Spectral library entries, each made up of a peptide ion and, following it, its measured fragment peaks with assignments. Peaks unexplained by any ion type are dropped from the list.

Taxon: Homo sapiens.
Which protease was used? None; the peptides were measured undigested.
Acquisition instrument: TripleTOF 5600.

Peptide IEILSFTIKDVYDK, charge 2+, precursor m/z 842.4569
(215.136, 100) = a2
(243.134, 89) = b2
(356.217, 50) = b3
(524.272, 23) = y4
(599.322, 24) = y10-H2O++
(639.308, 27) = y5
(664.868, 25) = y11++
(767.396, 62) = y6
(981.509, 31) = y8
(1128.584, 45) = y9
(1215.624, 87) = y10
(1328.710, 28) = y11
(1441.811, 61) = y12
Match confidence: fairly confident, 90%

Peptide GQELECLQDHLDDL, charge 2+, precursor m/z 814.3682
(110.074, 36) = immonium H
(169.059, 53) = b2-NH3
(298.100, 34) = b3-NH3
(315.129, 100) = b3
(366.176, 17) = int DHL
(476.227, 18) = y8-NH3++
(612.297, 21) = y5
(727.326, 32) = y6
(855.389, 19) = y7
(968.465, 24) = y8
(1053.459, 17) = y9-H2O
(1071.477, 17) = y9
(1182.502, 18) = y10-H2O
(1200.511, 22) = y10
(1313.588, 28) = y11
Match confidence: confident, 99%

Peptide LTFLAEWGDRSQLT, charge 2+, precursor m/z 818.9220
(120.083, 68) = immonium F
(187.146, 43) = a2
(233.154, 19) = y2
(344.203, 71) = b3-H2O
(362.209, 41) = b3
(475.290, 19) = b4
(702.856, 17) = b12++
(719.364, 17) = y6
(776.392, 75) = y7
(962.467, 53) = y8
(1015.484, 22) = b9-H2O
(1073.500, 18) = y9-H2O
(1091.508, 63) = y9
(1162.544, 100) = y10
(1275.622, 21) = y11
(1404.676, 17) = b12
(1422.680, 17) = y12
Match confidence: confident, 99%